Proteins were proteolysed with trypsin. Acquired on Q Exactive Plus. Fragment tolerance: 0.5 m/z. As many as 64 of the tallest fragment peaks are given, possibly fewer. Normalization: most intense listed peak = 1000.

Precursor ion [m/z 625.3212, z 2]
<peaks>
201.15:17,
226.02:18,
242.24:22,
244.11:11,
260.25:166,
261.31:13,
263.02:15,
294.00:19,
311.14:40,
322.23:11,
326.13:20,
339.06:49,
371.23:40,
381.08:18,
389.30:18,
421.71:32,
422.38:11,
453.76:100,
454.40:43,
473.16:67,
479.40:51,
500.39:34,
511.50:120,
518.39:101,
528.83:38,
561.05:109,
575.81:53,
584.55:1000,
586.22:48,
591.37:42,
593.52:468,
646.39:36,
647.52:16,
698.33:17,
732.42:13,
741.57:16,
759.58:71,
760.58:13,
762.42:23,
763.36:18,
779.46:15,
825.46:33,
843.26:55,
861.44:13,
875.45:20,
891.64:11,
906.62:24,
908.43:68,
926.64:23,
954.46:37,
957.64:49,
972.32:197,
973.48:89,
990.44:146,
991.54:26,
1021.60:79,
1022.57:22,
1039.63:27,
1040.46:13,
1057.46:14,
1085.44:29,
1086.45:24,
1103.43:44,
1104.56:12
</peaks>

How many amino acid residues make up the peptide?
It has 10 residues.

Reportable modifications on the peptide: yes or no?
Yes. On the peptide: oxidation on M4.

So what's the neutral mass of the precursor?
It comes to 1248.628 Da, via (m/z − 1.00728) × 2.

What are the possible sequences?
EVDM[+15.9949]LKEELK - 99%

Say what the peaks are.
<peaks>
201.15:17 unknown,
226.02:18 unknown,
242.24:22 y(2)-H2O,
244.11:11 unknown,
260.25:166 y(2),
261.31:13 unknown,
263.02:15 unknown,
294.00:19 unknown,
311.14:40 unknown,
322.23:11 unknown,
326.13:20 unknown,
339.06:49 unknown,
371.23:40 unknown,
381.08:18 unknown,
389.30:18 unknown,
421.71:32 unknown,
422.38:11 unknown,
453.76:100 y(7)++,
454.40:43 unknown,
473.16:67 b(4)-H2O,
479.40:51 unknown,
500.39:34 y(4)-H2O,
511.50:120 y(8)++,
518.39:101 y(4),
528.83:38 unknown,
561.05:109 y(9)++,
575.81:53 unknown,
584.55:1000 unknown,
586.22:48 b(5)-H2O,
591.37:42 unknown,
593.52:468 unknown,
646.39:36 y(5),
647.52:16 y(5) isotope,
698.33:17 unknown,
732.42:13 unknown,
741.57:16 unknown,
759.58:71 y(6),
760.58:13 y(6) isotope,
762.42:23 unknown,
763.36:18 unknown,
779.46:15 unknown,
825.46:33 unknown,
843.26:55 unknown,
861.44:13 unknown,
875.45:20 unknown,
891.64:11 unknown,
906.62:24 y(7),
908.43:68 unknown,
926.64:23 unknown,
954.46:37 unknown,
957.64:49 unknown,
972.32:197 b(8)-H2O,
973.48:89 unknown,
990.44:146 b(8),
991.54:26 b(8) isotope,
1021.60:79 y(8),
1022.57:22 y(8) isotope,
1039.63:27 unknown,
1040.46:13 unknown,
1057.46:14 unknown,
1085.44:29 b(9)-H2O,
1086.45:24 unknown,
1103.43:44 unknown,
1104.56:12 unknown
</peaks>

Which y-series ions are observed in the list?
y2, y4, y5, y6, y7, y8 and y9.